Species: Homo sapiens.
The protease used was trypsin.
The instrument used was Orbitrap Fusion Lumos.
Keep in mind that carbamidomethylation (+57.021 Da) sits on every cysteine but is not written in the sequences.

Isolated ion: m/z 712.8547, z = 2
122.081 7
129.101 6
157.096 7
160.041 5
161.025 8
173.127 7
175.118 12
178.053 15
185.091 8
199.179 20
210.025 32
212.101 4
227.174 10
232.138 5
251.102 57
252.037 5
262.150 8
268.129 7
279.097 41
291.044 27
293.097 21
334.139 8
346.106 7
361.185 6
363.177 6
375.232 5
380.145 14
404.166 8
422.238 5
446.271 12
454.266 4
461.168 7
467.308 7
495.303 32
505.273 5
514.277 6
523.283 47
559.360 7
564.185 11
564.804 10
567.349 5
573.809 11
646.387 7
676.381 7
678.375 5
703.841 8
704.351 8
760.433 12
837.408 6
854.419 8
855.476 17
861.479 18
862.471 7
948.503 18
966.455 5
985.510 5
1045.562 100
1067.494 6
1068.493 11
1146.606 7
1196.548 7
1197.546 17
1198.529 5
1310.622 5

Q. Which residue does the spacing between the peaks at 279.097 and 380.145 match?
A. Difference 101.048, in line with threonine (T) (residue mass 101.048).

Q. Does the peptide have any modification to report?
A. None to report.

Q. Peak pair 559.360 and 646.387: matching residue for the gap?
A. A difference of 87.027 is observed; it matches serine (S), residue mass 87.032.

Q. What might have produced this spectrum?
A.
1. DYTPSTNSLALSR | firm

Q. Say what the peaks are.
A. 157.096 (PS-CO internal), 175.118 (y1), 185.091 (PS internal), 251.102 (a2), 262.150 (y2), 279.097 (b2), 375.232 (y3), 380.145 (b3), 422.238 (y8-H2O++), 446.271 (y4), 514.277 (y10-H2O++), 523.283 (y10++), 559.360 (y5), 564.804 (y11-H2O++), 573.809 (y11++), 646.387 (y6), 703.841 (p-H2O++), 760.433 (y7), 861.479 (y8), 948.503 (y9), 1045.562 (y10), 1146.606 (y11)